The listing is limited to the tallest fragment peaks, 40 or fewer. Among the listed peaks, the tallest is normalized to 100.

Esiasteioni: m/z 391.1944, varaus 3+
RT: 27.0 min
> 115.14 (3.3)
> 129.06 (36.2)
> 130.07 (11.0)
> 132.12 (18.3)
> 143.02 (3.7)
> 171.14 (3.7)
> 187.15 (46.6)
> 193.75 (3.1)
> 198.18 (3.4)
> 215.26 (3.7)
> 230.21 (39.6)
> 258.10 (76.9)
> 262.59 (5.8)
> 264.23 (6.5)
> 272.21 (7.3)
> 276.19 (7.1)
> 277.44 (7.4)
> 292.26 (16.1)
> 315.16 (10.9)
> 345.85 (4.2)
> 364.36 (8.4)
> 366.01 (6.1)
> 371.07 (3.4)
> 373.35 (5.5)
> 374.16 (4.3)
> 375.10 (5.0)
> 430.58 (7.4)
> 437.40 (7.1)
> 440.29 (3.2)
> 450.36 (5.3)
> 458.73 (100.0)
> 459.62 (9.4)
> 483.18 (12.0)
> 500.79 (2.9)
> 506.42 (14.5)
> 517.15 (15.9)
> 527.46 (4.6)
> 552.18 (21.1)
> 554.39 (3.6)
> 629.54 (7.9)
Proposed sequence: NAADSSVPSAPR
P(correct): 85%
Other candidates: nothing close
Molecular formula: C47H78N16O19 | Calculated monoisotopic mass: 1170.5629 Da | Precursor mass error: -1.3 ppm | Intensity explained: 28% | Residues the ladder does not order: N1-A3, D4-S5, S6-V7, S9-A10, P11-R12
Matched peaks:
230.21 b5^2
272.21 y2
430.58 y4
458.73 y9^2
527.46 y5

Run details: The digesting enzyme was trypsin. Low-resolution MS/MS; allow 0.5 m/z on fragment masses.